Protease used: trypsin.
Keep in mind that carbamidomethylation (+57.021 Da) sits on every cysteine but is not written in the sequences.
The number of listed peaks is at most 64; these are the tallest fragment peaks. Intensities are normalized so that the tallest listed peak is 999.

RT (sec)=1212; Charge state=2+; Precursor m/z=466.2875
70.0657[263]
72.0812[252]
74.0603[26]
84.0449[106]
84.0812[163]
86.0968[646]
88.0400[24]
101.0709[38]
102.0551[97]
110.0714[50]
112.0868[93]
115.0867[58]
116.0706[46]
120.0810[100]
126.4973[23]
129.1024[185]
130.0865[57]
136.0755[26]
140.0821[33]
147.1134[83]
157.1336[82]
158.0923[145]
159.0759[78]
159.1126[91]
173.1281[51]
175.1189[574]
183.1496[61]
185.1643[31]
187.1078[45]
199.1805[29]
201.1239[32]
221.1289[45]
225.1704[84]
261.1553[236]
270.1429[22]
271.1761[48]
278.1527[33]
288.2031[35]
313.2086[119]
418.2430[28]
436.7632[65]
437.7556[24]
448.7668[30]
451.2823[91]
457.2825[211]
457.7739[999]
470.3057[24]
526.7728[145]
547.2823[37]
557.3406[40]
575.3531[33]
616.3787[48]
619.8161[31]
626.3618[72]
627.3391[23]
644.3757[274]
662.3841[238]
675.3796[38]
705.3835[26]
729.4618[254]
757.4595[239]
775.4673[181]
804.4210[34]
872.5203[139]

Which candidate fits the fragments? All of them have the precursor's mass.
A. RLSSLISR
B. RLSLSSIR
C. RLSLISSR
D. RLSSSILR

B: RLSLSSIR. For the b and y ions, the match counts are 6 for A, 9 for B, 6 for C and 7 for D.

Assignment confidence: near certain, 99%
Fragment assignments:
p-NH3++	457.77
imm L/I	86.10
y1+	175.12
b6+	644.38
a7+	729.46
b7+	757.46
y6+	662.38
p-H2O++	457.28
y7+	775.47
y1-NH3+	158.09
imm R-NH3	112.09
b6-H2O+	626.36
int. LS-CO	173.13
y2-NH3+	271.18
a6+	616.38
b5+	557.34
y2+	288.20
y5+	575.35
int. LS	201.12
b4+	470.31